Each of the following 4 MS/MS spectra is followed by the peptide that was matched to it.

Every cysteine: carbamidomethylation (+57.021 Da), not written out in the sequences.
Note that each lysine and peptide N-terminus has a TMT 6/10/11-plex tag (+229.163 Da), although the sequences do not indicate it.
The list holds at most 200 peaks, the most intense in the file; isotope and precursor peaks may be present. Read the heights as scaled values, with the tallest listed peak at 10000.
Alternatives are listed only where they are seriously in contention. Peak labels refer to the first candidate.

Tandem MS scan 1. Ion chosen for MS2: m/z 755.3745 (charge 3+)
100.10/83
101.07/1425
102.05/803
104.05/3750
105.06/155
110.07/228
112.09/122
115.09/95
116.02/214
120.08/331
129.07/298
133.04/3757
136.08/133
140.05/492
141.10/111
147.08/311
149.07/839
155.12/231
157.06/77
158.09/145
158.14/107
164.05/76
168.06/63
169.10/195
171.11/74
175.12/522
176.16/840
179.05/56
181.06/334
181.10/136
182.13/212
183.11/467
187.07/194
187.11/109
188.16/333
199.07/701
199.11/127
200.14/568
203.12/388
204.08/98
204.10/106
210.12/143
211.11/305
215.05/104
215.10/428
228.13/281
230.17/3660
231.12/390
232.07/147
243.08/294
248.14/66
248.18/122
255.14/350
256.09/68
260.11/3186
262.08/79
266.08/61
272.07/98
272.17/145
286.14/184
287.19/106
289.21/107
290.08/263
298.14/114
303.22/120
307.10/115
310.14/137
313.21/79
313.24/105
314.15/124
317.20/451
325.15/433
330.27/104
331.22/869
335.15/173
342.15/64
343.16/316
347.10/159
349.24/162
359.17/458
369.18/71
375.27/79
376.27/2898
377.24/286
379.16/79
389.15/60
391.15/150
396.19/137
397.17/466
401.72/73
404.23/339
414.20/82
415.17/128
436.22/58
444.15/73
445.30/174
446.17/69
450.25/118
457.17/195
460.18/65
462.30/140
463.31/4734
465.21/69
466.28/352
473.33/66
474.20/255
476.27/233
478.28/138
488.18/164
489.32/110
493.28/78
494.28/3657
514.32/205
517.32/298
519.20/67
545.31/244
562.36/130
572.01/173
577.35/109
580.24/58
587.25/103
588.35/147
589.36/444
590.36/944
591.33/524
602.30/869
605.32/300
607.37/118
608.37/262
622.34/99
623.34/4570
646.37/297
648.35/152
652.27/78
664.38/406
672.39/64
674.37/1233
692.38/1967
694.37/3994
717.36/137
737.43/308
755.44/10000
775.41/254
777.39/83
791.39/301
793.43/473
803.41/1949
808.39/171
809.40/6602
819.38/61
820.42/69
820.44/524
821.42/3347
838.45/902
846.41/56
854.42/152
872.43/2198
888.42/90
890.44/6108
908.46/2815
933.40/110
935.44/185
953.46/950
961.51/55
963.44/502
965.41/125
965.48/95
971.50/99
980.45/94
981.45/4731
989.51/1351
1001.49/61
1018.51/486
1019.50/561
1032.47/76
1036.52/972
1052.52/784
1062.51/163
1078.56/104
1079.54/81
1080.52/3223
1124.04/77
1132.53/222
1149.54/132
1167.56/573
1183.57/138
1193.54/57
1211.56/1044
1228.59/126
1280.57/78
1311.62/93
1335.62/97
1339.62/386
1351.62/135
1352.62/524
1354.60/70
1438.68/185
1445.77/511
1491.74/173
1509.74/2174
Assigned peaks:
376.27	y1
463.31	y2
623.34	y3
694.37	y4
809.40	y5
908.46	y6
1036.52	y7
1183.57	y8
331.22	b1
494.28	b2
591.33	b3
692.38	b4
821.42	b5
981.45	b6
1080.52	b7
445.30	y2-H2O
605.32	y3-H2O
791.39	y5-H2O
1018.51	y7-H2O
1019.50	y7-NH3
476.27	b2-H2O
674.37	b4-H2O
803.41	b5-H2O
963.44	b6-H2O
1062.51	b7-H2O
303.22	a1
466.28	a2
664.38	a4
793.43	a5
953.46	a6
1052.52	a7
171.11	PT-CO internal
181.10	PT-H2O internal
187.07	DA internal
187.11	VD-CO internal
199.11	PT internal
200.14	QV-CO internal
204.08	AC-CO internal
215.10	VD internal
228.13	QV internal
232.07	AC internal
260.11	CV internal
262.08	EC-CO internal
272.07	EC-H2O internal
286.14	VDA internal
290.08	EC internal
343.16	QVD internal
347.10	DAC internal
389.15	ECV internal
414.20	QVDA internal
446.17	VDAC internal
488.18	PTEC internal
587.25	PTECV internal
101.07	Q immonium
102.05	E immonium
104.05	M immonium
133.04	C(cam) immonium
136.08	Y immonium
230.17	cleaved tag
105.06	M immonium 13C
Proposed peptide: TYPTECVM[Oxidation]QVDACSK via the M+1 peak (confidence 90%)
Monoisotopic mass: 2262.0736 Da; Intensity explained: 59%; Cleavages seen: 14 of 14; Taxon: Nematostella vectensis

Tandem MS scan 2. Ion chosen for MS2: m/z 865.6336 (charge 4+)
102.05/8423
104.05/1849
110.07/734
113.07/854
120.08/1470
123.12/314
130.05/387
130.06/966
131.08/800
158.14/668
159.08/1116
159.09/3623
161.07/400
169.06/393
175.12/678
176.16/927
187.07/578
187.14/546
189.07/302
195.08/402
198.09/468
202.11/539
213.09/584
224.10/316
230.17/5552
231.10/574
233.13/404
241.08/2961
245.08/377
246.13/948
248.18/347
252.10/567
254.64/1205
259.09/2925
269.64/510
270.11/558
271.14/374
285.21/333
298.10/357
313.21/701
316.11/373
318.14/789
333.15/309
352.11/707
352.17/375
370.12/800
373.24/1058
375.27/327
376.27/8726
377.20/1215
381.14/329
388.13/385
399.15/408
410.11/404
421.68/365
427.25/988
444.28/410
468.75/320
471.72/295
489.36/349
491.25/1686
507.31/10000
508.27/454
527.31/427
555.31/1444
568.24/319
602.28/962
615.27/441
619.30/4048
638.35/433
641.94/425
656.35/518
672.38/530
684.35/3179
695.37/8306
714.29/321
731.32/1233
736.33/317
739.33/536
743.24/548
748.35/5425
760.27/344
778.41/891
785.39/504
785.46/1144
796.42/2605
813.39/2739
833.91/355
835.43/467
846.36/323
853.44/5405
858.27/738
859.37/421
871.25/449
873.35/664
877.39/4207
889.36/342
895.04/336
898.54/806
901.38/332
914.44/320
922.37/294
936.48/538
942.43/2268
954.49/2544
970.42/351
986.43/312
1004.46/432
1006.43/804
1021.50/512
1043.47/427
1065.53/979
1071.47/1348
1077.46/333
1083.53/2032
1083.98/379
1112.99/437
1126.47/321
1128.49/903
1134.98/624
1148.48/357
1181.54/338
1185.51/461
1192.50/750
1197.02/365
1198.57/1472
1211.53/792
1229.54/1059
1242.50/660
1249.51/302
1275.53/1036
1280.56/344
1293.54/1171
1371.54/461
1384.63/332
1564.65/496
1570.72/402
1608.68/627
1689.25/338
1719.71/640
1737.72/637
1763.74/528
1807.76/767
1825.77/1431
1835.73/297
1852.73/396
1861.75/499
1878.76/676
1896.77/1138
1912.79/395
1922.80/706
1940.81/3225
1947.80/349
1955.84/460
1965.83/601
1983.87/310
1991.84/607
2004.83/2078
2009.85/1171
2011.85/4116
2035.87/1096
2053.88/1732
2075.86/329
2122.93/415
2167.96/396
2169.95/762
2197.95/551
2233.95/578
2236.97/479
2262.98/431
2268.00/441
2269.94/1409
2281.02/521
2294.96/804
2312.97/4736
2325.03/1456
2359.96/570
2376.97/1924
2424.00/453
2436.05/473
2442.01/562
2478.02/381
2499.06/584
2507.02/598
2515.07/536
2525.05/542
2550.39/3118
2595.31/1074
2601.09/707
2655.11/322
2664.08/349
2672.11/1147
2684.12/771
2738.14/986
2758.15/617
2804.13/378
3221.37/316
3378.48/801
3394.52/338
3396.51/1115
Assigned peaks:
376.27	y1
507.31	y2
638.35	y3
695.37	y4
796.42	y5
853.44	y6
954.49	y7
1083.53	y8
1198.57	y9
1384.63	y10
1940.81	y15
2053.88	y16
2268.00	y18
2325.03	y19
377.20	b1
491.25	b2
619.30	b3
748.35	b4
877.39	b5
1006.43	b6
1192.50	b8
1293.54	b9
2004.83	b15
2075.86	b16
2376.97	b18
2664.08	b21
778.41	y5-H2O
835.43	y6-H2O
936.48	y7-H2O
468.75	y7-H2O²⁺
1065.53	y8-H2O
1181.54	y9-NH3
1922.80	y15-H2O
2035.87	y16-H2O
2436.05	y20-H2O
427.25	b2-CH4SO
555.31	b3-CH4SO
602.28	b3-NH3
684.35	b4-CH4SO
731.32	b4-NH3
813.39	b5-CH4SO
859.37	b5-H2O
942.43	b6-CH4SO
1071.47	b7-CH4SO
1128.49	b8-CH4SO
1229.54	b9-CH4SO
1275.53	b9-H2O
1608.68	b12-CH4SO
2197.95	b17-CH4SO
2312.97	b18-CH4SO
2359.96	b18-NH3
2442.01	b19-CH4SO
2758.15	b23-CH4SO
2804.13	b23-H2O
131.08	GT-CO internal
159.08	GT internal
161.07	GM-CO internal
169.06	EG-H2O internal
187.07	EG internal
189.07	GM internal
213.09	ET-H2O internal
231.10	ET internal
241.08	EE-H2O internal
245.08	DE internal
259.09	EE internal
298.10	EEG-H2O internal
316.11	EEG internal
333.15	AFN internal
370.12	EEE-H2O internal
388.13	EEE internal
102.05	E immonium
104.05	M immonium
120.08	F immonium
159.09	W immonium
230.17	cleaved tag
Proposed peptide: M[Oxidation]NQEEEEGTIIDAFNAWDETGTGMMK and a potassium ion in place of a proton (+37.956 Da), position not fixed by the fragments (confidence 90%)
Taxon: Nematostella vectensis

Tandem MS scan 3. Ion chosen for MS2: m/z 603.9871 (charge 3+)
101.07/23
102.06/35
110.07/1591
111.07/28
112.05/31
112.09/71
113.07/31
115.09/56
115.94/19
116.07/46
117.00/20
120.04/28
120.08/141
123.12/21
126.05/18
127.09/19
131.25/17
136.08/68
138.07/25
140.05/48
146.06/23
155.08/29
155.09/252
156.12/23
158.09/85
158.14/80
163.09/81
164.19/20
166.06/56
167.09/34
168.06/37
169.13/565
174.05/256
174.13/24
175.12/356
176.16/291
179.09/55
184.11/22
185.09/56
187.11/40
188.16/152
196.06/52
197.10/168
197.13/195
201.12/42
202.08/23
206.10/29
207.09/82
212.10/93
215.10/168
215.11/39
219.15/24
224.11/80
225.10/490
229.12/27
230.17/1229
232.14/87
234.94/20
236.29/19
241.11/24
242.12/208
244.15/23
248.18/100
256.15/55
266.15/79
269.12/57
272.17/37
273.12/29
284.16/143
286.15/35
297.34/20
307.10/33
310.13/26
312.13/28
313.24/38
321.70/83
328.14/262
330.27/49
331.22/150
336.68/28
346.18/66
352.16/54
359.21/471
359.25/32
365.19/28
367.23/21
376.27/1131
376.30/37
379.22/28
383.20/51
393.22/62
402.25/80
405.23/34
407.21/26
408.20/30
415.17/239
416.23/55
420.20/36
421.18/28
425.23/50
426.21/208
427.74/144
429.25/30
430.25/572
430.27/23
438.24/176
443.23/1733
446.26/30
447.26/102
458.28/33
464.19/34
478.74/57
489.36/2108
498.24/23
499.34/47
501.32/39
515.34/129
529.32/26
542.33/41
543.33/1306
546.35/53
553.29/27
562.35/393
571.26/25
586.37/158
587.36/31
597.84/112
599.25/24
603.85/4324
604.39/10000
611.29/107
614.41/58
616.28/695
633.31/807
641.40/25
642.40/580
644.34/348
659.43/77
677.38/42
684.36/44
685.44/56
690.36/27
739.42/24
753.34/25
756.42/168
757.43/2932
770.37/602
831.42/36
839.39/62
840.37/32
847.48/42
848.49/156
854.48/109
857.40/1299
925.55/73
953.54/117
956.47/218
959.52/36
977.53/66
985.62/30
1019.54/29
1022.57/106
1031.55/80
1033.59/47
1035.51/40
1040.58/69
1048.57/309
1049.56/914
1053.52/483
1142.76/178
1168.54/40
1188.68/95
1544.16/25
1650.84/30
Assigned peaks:
175.12	y1
232.14	y2
346.18	y3
443.23	y4
633.31	y5
770.37	y6
857.40	y7
956.47	y8
478.74	y8²⁺
1053.52	y9
1168.54	y10
359.21	b1
430.25	b2
543.33	b3
642.40	b4
757.43	b5
854.48	b6
953.54	b7
1040.58	b8
684.36	b10²⁺
158.09	y1-NH3
215.11	y2-NH3
425.23	y4-H2O
426.21	y4-NH3
616.28	y5-NH3
753.34	y6-NH3
839.39	y7-H2O
840.37	y7-NH3
420.20	y7-H2O²⁺
1035.51	y9-H2O
739.42	b5-H2O
1022.57	b8-H2O
331.22	a1
402.25	a2
515.34	a3
614.41	a4
925.55	a7
169.13	PV-CO internal
184.11	PN-CO internal
187.11	VS internal
197.10	SH-CO internal
197.13	PV internal
207.09	SH-H2O internal
212.10	PN internal
215.10	VD internal
225.10	SH internal
266.15	PVS-H2O internal
269.12	PNG internal
284.16	PVS internal
328.14	HW[Trp->Kynurenin] internal
415.17	SHW[Trp->Kynurenin] internal
611.29	PVSHW[Trp->Kynurenin] internal
102.06	E immonium
110.07	H immonium
112.09	R-NH3 immonium
230.17	cleaved tag
111.07	H immonium 13C
Proposed peptide: EALVDPVSHW[Trp->Kynurenin]PNGR (confidence 90%)
Monoisotopic mass: 1808.9372 Da; Intensity explained: 43%; Cleavages seen: 13 of 13; Taxon: Nematostella vectensis

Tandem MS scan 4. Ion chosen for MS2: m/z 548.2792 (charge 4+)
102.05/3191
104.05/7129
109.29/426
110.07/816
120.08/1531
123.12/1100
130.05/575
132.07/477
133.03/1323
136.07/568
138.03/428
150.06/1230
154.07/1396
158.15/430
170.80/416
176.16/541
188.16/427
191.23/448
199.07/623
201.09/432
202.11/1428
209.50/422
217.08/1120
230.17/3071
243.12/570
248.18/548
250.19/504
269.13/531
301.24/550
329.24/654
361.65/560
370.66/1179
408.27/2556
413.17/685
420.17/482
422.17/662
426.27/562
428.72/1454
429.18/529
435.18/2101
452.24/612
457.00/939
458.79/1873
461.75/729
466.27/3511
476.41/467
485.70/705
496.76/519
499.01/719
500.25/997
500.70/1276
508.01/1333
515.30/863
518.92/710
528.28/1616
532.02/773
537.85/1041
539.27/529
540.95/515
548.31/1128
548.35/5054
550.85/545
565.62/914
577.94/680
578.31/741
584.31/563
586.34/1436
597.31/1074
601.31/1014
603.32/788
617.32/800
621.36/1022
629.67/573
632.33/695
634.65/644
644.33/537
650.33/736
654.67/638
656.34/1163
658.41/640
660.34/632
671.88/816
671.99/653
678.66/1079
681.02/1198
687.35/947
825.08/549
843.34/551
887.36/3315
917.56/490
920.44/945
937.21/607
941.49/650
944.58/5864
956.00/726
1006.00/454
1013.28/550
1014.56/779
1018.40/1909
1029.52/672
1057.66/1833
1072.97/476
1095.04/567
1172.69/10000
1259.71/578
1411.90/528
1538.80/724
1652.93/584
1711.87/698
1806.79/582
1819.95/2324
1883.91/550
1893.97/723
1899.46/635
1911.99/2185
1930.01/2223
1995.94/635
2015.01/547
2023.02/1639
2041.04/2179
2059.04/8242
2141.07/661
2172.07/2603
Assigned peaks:
150.06	y1
1018.40	y9
329.24	b1
408.27	b3²⁺
944.58	b4
1057.66	b5
1172.69	b6
1259.71	b7
1711.87	b11
1911.99	b13
2041.04	b14
621.36	b7-H2O²⁺
671.88	b8-H2O²⁺
1893.97	b13-H2O
2023.02	b14-H2O
301.24	a1
102.05	E immonium
104.05	M immonium
230.17	cleaved tag
Proposed peptide: VKEELDSTLAELSEM, carrying a calcium ion in place of two protons (+37.947 Da) at an undetermined site (confidence 90%)
Taxon: Nematostella vectensis

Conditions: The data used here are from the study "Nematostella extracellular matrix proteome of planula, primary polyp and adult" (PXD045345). This sample is of Nematostella vectensis origin. Protein digestion was performed with trypsin. What were the spectra measured on? Q Exactive.